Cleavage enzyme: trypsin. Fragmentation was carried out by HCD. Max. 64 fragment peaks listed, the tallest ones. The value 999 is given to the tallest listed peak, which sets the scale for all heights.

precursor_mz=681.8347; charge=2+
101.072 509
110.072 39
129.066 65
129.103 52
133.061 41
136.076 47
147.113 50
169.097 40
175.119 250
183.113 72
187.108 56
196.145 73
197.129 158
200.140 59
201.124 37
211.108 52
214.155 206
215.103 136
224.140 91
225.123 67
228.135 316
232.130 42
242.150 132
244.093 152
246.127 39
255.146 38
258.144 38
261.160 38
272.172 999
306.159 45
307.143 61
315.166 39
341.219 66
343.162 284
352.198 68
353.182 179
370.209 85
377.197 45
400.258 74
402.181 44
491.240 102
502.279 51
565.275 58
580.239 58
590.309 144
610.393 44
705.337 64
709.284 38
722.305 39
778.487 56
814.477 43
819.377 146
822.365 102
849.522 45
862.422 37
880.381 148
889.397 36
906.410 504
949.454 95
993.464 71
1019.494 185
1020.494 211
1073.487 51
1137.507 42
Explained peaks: 175.119 = y1 +R; 272.172 = y2 +P; 722.305 = y6; 880.381 = y8 +GT; 993.464 = y9 +I; 242.150 = b2 +QL; 370.209 = b3 +Q; 255.146 = y2-NH3; 224.140 = b2-H2O; 225.123 = b2-NH3; 352.198 = b3-H2O; 353.182 = b3-NH3; 1073.487 = b10-H2O; 101.072 = a1; 214.155 = a2; 136.076 = Y immonium
Best hit: QLQIGTGYDDPR [99%]
Formula: C58H91N17O21
Calculated monoisotopic mass: 1361.6575 Da
Intensity explained: 41%
Bonds covered: 6 of 11
Order not shown by the fragments: Q1-L2, G5-T6, G7-D10